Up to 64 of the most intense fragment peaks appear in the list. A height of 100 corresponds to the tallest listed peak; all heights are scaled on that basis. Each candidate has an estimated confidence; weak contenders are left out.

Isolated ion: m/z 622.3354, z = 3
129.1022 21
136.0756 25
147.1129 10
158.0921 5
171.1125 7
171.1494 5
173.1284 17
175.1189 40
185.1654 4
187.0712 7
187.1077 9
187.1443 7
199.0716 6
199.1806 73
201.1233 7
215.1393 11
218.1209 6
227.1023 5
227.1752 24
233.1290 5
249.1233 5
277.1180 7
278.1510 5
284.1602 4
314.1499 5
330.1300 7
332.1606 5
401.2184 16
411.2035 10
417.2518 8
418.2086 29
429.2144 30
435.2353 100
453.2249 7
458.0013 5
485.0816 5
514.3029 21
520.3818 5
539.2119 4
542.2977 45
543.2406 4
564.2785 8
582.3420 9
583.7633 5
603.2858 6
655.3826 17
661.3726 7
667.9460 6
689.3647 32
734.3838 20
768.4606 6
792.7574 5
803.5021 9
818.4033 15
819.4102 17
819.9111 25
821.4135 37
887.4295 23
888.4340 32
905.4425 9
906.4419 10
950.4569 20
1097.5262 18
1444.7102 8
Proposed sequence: LIPPSFIFESLGEPYR
Certainty: almost certain, 99%
Modified residues: none | Molecular formula: C90H133N19O24 | Theoretical neutral mass: 1863.9771 Da | Mass error: +3.9 ppm | Explained intensity: 66% | Backbone bonds with an ion: 10 of 15 | Order not fixed by the main ion series: S5-F6, L11-G12, P14-Y15
Identified fragments:
175.1189  y1
435.2353  y3
218.1209  y3^2
564.2785  y4
734.3838  y6
821.4135  y7
950.4569  y8
1097.5262  y9
1444.7102  y12
819.9111  y14^2
227.1752  b2
655.3826  b6
768.4606  b7
158.0921  y1-17
418.2086  y3-17
603.2858  y5-18
199.1806  a2
171.1125  int. LG
173.1284  int. SL-28
187.0712  int. GE
201.1233  int. SL
227.1023  int. EP
249.1233  int. FE-28
277.1180  int. FE
314.1499  int. PSF-18
332.1606  int. PSF
429.2144  int. PPSF
542.2977  int. PPSFI
689.3647  int. PPSFIF
136.0756  immonium Y

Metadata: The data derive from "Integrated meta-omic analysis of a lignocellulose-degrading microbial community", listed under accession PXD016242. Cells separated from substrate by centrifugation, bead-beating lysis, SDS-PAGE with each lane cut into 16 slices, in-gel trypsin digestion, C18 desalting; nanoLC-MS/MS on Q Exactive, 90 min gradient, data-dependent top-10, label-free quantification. Sample details: organism: SEM1b microbial consortium (Ruminiclostridium thermocellum, Coprothermobacter proteolyticus, Methanothermobacter thermautotrophicus and others); material: cells from culture; medium: spruce cellulose medium; time: 13 h. The peptides result from digestion with trypsin. These are HCD spectra acquired on Q Exactive.